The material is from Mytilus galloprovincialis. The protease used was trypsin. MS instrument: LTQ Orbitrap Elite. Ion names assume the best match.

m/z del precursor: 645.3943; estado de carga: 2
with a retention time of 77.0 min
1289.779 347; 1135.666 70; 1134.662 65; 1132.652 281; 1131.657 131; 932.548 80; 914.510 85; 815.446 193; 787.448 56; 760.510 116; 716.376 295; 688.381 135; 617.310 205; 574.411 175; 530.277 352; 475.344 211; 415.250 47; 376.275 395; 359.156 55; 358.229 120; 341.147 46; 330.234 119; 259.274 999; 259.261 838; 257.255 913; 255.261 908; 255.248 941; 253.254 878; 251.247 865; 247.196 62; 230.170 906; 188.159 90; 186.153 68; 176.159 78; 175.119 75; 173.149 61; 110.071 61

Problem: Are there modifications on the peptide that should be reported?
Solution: Yes. Modification entry: a TMT 6/10/11-plex tag on the N-terminus and a TMT 6/10/11-plex tag on K8.

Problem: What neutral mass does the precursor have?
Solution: Result 1288.774 Da; calc: (m/z − 1.00728) × 2.

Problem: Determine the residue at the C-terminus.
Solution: The residue is lysine (K).

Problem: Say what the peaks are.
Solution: 230.170 = cleaved tag; 330.234 = a1; 358.229 = b1; 359.156 = internal GDSV; 376.275 = y1; 415.250 = b2; 475.344 = y2; 530.277 = b3; 574.411 = y3; 617.310 = b4; 688.381 = a5; 716.376 = b5; 760.510 = y5; 787.448 = a6; 815.446 = b6; 914.510 = b7; 1289.779 = precursor

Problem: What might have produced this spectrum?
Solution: [TMT6plex]-QGDSVVVK[TMT6plex] - very high